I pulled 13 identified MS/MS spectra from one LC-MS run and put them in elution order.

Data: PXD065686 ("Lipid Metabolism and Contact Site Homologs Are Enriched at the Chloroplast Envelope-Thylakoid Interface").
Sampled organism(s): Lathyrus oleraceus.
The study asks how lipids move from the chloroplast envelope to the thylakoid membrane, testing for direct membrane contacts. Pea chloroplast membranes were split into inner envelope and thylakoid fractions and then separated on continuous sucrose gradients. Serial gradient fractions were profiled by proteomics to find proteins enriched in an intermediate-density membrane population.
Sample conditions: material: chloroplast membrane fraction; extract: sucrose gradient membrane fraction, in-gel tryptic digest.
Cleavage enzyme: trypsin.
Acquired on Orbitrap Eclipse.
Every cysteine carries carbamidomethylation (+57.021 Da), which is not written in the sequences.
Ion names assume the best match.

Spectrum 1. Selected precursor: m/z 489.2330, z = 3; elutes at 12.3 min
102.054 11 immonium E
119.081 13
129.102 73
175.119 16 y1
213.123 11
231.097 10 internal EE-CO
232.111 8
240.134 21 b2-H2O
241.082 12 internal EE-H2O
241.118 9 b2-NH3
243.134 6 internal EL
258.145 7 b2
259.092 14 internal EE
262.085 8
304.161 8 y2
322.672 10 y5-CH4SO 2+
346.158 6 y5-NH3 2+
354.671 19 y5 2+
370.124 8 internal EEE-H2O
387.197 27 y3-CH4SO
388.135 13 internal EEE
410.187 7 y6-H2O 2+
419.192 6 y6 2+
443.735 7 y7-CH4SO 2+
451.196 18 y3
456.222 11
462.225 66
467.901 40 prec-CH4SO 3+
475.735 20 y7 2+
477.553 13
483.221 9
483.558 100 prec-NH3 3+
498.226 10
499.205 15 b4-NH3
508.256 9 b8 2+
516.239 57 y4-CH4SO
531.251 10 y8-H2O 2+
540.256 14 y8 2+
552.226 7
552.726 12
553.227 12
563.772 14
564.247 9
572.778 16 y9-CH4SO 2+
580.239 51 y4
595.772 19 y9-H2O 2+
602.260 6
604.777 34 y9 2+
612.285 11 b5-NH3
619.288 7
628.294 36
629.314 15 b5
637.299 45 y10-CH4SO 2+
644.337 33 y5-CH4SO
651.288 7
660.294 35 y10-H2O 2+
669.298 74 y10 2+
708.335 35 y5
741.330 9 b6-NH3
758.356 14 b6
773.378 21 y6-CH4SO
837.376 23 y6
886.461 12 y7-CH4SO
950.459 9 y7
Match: KEEELEKEM[Oxidation]ER (confidence 0.99)
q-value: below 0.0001 | Order taken from the database: none

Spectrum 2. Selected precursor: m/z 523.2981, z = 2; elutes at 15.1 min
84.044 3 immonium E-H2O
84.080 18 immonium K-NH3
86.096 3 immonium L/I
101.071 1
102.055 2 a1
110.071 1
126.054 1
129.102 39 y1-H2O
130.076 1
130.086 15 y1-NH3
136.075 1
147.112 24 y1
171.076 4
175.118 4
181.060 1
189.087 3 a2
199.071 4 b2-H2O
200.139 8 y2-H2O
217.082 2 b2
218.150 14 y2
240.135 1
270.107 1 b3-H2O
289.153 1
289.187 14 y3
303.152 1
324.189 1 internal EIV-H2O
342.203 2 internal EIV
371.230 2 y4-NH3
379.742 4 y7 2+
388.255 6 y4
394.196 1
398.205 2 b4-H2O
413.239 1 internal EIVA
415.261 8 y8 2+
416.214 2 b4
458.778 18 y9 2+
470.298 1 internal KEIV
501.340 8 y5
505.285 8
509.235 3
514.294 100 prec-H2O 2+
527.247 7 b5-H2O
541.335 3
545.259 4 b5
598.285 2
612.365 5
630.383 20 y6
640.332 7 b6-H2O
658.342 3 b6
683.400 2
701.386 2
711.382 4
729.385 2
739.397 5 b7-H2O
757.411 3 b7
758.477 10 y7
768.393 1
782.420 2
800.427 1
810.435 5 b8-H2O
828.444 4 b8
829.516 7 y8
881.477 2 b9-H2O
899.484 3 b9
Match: ESAKEIVAAK (confidence 0.99)
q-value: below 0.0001 | Order taken from the database: none

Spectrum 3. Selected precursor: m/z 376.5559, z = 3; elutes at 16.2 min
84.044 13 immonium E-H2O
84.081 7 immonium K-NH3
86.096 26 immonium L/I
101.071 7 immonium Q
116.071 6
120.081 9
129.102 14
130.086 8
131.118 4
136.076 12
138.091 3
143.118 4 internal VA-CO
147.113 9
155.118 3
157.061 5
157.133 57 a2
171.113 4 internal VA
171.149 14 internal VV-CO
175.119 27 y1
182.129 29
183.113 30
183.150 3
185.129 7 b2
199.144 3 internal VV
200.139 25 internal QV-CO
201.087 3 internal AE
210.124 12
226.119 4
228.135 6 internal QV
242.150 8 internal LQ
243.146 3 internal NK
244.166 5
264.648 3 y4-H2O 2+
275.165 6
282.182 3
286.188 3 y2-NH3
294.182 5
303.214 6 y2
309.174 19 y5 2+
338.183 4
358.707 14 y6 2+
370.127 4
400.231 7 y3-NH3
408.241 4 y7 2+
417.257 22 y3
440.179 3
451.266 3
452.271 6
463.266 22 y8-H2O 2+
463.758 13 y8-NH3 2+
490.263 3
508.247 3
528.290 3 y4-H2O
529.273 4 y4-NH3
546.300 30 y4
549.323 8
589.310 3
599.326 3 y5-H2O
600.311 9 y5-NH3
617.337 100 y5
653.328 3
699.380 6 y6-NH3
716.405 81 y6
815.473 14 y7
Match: ALQVVAENKR (confidence 0.99)
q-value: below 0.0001 | Order taken from the database: A1-L2

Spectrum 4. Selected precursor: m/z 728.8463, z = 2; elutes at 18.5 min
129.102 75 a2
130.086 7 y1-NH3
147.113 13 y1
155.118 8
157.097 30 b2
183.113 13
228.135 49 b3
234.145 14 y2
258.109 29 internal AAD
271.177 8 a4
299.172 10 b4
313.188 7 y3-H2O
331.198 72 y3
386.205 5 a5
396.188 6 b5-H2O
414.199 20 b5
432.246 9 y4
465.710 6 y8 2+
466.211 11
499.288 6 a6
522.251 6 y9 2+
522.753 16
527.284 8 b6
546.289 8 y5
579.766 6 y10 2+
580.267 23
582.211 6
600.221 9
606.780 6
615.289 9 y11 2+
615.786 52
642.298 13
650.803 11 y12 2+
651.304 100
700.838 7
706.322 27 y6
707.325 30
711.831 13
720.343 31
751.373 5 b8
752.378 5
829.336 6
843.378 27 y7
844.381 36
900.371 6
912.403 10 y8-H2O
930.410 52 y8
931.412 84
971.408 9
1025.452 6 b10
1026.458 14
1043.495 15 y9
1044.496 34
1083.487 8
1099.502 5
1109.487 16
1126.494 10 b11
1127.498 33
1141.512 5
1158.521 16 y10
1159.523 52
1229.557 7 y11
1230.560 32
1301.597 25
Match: GVAADISHCNTPSK (confidence 0.99)
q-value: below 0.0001 | Order taken from the database: G1-V2

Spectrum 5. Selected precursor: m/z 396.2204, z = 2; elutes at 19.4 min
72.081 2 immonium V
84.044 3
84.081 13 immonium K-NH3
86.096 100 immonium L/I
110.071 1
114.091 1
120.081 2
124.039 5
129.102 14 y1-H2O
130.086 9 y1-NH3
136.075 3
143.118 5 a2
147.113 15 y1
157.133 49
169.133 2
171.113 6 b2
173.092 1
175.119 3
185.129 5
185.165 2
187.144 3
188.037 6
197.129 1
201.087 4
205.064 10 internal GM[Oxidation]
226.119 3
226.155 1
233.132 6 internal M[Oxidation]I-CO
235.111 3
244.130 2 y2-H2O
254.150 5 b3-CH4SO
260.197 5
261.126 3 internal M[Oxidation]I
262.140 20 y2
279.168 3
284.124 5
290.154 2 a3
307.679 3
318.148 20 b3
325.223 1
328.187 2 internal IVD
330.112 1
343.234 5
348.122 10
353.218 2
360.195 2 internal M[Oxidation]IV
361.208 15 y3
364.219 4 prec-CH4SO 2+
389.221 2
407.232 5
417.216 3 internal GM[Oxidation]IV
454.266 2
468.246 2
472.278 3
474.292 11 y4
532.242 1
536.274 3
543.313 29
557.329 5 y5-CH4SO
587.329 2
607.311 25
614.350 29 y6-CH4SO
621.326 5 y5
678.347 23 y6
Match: LGM[Oxidation]IVDK (confidence 0.99)
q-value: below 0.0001 | Order taken from the database: none
Further peaks fit a co-eluting peptide: AIAEM[Oxidation]LK, 2+, precursor 396.22. Ions: b2 185.129, y2 260.197, y3 407.232, b5 532.242, y4 536.274, y5 607.311

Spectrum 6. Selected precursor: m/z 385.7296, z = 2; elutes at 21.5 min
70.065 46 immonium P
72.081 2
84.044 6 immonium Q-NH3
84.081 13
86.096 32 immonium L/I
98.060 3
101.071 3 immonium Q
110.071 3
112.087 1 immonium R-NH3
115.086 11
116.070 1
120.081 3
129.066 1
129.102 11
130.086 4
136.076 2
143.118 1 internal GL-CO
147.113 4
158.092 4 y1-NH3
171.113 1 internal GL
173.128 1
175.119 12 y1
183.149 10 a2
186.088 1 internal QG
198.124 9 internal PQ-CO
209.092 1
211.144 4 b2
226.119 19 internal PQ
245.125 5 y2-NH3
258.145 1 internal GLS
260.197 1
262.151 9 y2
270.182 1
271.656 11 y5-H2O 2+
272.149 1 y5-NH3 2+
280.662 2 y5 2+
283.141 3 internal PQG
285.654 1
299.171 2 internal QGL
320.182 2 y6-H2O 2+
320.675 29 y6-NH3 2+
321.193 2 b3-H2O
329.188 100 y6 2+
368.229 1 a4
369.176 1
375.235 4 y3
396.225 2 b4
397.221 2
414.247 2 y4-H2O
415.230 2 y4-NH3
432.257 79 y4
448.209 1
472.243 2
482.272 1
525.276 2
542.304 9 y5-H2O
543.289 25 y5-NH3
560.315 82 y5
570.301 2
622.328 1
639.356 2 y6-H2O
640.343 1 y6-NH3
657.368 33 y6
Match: LPQGLSR (confidence 0.99)
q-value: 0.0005 | Order taken from the database: none

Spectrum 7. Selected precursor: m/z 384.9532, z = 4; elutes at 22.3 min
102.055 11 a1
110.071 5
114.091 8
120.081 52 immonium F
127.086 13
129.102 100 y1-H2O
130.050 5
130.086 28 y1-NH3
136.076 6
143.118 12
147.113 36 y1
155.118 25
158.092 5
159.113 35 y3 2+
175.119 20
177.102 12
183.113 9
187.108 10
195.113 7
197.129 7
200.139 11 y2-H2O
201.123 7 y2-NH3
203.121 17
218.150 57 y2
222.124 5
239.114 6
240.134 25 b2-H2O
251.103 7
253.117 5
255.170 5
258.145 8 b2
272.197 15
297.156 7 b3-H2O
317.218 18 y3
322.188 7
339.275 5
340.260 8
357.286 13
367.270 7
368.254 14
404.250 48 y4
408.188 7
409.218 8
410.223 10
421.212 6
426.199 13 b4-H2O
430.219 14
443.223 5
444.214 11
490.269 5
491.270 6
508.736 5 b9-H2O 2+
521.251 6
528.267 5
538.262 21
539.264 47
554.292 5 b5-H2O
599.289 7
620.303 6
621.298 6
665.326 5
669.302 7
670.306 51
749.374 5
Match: EKGEKEGFEVSVAK (confidence 0.90)
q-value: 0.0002 | Order taken from the database: E1-K2, G3-V10

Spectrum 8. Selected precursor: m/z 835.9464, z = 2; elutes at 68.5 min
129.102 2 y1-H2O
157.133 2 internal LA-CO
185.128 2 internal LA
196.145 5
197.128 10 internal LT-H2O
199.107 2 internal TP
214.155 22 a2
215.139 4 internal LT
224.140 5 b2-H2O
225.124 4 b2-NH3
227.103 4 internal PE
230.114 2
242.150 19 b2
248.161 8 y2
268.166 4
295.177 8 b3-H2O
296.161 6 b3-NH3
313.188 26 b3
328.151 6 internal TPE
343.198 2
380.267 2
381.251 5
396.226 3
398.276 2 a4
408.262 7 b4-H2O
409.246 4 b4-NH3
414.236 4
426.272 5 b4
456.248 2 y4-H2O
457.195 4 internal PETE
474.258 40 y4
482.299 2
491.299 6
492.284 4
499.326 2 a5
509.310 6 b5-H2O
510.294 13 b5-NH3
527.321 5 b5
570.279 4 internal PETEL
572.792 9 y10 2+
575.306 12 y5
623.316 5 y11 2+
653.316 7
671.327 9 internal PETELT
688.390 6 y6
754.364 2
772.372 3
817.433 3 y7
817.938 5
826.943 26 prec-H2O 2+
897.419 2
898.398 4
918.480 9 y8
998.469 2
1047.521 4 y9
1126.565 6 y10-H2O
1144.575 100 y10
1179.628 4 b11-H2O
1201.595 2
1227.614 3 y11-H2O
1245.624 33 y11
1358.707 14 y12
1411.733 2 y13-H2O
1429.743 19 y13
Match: QLALTPETELTPETK (confidence 0.99)
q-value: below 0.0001 | Order taken from the database: Q1-L2, P12-E13, T14-K15

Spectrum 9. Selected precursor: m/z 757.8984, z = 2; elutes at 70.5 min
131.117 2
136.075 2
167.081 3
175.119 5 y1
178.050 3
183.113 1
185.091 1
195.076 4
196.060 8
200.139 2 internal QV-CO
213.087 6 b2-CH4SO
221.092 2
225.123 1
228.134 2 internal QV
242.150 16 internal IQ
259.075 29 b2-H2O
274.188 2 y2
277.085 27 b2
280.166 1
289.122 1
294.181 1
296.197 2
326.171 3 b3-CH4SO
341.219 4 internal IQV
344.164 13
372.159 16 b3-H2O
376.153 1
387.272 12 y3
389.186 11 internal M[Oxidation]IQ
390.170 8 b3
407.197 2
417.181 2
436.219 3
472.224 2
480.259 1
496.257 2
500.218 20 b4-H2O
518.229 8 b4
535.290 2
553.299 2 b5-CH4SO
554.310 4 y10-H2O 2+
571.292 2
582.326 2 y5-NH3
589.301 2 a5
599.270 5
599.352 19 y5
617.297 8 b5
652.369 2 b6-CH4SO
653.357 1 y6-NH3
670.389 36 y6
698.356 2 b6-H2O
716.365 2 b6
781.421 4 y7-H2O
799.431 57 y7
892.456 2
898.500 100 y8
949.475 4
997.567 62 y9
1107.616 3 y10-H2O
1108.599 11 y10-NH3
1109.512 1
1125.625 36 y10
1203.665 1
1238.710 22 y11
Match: EM[Oxidation]IQVVEAPDIVR (confidence 0.99)
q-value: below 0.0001 | Order taken from the database: E1-M2, P9-D10

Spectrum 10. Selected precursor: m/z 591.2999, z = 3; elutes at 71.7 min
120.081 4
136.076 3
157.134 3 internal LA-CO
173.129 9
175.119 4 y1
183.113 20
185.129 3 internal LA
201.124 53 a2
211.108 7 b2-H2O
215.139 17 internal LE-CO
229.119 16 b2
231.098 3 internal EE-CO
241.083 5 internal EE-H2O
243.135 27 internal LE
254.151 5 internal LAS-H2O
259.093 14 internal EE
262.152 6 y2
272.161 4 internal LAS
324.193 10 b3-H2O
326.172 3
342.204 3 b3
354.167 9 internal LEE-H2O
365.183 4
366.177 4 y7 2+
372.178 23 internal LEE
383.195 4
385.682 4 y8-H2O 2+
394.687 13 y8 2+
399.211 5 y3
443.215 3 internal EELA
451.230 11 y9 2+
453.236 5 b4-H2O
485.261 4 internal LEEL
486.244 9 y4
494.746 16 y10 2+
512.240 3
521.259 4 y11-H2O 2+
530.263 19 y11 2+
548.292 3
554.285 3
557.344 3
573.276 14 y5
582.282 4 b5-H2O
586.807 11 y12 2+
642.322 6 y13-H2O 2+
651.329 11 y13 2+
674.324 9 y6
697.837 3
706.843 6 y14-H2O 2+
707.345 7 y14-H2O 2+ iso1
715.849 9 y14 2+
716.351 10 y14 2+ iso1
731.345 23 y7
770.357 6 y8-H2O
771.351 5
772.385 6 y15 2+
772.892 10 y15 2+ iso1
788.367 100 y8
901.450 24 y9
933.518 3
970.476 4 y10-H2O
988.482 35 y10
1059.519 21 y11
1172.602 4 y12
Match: EVLEELASLGGTSSHSR (confidence 0.99)
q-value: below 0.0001 | Order taken from the database: E1-V2

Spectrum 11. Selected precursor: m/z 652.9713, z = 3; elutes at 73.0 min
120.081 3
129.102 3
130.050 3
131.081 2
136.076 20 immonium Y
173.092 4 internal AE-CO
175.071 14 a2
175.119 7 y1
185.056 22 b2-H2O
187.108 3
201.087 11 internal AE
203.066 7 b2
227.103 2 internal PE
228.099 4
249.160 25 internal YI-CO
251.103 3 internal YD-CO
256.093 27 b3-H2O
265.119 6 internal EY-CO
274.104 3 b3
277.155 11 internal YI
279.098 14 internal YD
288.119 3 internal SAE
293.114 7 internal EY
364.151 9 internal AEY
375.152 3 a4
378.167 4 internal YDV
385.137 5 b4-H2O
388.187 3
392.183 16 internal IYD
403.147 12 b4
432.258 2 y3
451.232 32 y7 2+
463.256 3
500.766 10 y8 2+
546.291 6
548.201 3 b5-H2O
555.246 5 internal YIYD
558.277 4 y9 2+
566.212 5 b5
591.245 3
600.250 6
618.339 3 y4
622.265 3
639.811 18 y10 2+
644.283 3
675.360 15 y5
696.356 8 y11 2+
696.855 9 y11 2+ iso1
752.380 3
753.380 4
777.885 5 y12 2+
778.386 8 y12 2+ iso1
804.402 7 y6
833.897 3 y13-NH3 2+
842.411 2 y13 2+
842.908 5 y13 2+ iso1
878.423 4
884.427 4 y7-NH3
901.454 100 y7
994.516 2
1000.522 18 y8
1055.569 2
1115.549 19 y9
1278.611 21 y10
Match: DSAEYIYDVPEGWKER (confidence 0.99)
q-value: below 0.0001 | Order taken from the database: D1-S2, K14-E15

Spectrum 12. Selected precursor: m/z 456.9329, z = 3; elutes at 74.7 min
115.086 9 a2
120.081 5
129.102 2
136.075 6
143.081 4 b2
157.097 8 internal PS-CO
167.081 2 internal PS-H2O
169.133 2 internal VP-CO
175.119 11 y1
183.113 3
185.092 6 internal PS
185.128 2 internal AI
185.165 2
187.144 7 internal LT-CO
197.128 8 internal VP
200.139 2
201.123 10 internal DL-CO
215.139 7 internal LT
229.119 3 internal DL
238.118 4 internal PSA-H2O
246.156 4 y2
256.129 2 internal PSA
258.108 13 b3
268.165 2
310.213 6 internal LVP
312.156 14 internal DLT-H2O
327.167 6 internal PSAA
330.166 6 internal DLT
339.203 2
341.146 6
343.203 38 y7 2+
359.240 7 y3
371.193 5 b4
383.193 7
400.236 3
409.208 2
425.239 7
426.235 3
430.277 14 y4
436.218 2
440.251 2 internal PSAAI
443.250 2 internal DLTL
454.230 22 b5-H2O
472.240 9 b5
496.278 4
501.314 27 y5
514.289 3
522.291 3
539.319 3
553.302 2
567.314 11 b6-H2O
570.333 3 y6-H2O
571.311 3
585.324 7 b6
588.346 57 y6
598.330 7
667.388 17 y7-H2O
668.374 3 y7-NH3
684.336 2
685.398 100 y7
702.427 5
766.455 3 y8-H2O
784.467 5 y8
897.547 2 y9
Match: AADLTLVPSAAIAR (confidence 0.99)
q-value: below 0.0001 | Order taken from the database: none

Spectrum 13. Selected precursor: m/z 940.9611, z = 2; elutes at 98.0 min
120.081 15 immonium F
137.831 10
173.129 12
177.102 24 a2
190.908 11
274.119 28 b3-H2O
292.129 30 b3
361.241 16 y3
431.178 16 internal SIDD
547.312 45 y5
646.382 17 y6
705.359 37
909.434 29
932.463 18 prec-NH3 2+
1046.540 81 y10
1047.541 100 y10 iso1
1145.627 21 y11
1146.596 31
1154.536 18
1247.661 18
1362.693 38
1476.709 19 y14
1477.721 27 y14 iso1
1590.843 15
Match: GFSIDDTVGEDVVGELTK (confidence 0.90)
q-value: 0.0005 | Order taken from the database: G1-S3, D5-T7, G9-V12, G14-E15, L16-K18